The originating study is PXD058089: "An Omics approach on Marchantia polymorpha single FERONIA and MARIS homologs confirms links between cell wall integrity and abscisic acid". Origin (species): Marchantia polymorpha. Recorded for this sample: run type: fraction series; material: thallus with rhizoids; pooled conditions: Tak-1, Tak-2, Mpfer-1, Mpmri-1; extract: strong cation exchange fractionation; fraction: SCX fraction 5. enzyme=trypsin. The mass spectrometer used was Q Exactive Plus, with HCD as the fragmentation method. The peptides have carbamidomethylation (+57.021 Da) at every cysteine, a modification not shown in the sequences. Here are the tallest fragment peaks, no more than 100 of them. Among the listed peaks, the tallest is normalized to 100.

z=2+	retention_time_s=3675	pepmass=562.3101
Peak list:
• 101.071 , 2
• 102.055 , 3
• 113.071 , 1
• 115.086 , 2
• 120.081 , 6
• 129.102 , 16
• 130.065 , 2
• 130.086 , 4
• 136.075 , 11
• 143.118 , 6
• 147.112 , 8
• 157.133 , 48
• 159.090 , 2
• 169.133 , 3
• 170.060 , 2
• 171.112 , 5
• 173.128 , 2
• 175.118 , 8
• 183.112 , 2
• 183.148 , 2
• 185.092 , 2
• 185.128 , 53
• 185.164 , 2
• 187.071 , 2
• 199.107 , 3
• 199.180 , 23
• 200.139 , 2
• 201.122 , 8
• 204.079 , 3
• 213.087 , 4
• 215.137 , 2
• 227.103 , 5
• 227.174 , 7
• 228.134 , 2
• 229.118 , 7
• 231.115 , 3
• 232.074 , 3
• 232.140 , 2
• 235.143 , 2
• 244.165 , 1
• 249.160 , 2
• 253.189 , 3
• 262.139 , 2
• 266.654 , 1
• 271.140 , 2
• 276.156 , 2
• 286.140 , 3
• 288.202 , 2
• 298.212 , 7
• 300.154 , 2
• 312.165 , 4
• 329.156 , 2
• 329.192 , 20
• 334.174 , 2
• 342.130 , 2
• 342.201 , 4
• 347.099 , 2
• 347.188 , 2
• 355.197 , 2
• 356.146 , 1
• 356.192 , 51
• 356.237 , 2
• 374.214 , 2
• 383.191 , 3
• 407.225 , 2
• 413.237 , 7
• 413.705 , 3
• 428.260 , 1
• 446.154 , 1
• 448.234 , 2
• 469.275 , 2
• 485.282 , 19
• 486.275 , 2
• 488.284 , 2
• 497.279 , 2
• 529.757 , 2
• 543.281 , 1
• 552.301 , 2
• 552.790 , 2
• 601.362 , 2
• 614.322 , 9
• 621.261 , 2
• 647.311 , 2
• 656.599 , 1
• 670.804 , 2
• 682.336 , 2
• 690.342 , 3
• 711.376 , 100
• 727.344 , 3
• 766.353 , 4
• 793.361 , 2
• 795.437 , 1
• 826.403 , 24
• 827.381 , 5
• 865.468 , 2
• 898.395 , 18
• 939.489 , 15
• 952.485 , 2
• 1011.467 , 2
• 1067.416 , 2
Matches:
  ALLDPEGVPGR (confidence 99%)
Mods: none
Explained intensity: 69%
Protein: Peptidase M28 domain-containing protein (AXG93_1617s1330, A0A176W6Q3)
Organism: Marchantia polymorpha
Neutral mass: 1122.606 Da
Order taken from the database: A1-L2
Assignments:
* 175.12 = y1
* 232.14 = y2
* 329.19 = y3
* 428.26 = y4
* 485.28 = y5
* 614.32 = y6
* 711.38 = y7
* 356.19 = y7 2+
* 826.40 = y8
* 413.71 = y8 2+
* 939.49 = y9
* 185.13 = b2
* 298.21 = b3
* 413.24 = b4
* 312.17 = y3-NH3
* 347.19 = y7-H2O 2+
* 157.13 = a2
* 185.09 = int DP-CO
* 187.07 = int EG
* 199.11 = int PE-CO
* 199.18 = int LL-CO
* 201.12 = int LD-CO
* 213.09 = int DP
* 227.10 = int PE
* 227.17 = int LL
* 229.12 = int LD
* 286.14 = int EGV
* 342.13 = int DPE
* 342.20 = int LLD
* 383.19 = int PEGV
* 102.06 = immonium E